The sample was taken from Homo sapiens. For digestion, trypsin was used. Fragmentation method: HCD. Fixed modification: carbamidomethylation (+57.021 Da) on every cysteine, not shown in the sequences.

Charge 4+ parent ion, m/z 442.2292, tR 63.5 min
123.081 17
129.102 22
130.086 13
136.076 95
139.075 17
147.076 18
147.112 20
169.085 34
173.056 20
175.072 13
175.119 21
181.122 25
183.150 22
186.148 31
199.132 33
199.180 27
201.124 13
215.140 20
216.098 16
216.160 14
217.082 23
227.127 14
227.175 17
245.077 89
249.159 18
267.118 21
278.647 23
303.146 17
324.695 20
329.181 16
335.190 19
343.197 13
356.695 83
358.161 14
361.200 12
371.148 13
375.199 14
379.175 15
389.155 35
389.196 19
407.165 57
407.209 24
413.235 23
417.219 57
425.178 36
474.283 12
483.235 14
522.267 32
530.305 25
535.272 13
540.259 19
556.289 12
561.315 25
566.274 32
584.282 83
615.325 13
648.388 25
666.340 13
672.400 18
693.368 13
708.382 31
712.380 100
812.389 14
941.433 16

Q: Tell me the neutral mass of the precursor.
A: Neutral mass: 1764.888 Da; formula: (m/z − 1.00728) × 4.

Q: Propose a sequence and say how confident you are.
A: {"YRYTLDELPAM[Oxidation]LHK": "99%"}

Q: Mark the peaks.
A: 712.380: y6 | 136.076: imm. Y | 356.695: y6++ | 584.282: b4 | 199.132: y3++ | 566.274: b4-H2O | 413.235: y7++ | 129.102: y1-H2O | 147.112: y1 | 324.695: y6-CH4SO++ | 303.146: b2-NH3 | 941.433: b7 | 358.161: internal-LDE | 483.235: b3 | 812.389: b6 | 130.086: y1-NH3 | 615.325: y5 | 535.272: y9++ | 556.289: a4

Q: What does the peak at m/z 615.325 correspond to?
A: Identity of m/z 615.325: y5 - the last 5 residues (AMLHK), charge 1+.

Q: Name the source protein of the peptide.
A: Lysine-specific demethylase 5C (KDM5C, P41229), residues 749 to 762.

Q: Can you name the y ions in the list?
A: y1, y3, y5, y6, y7 and y9.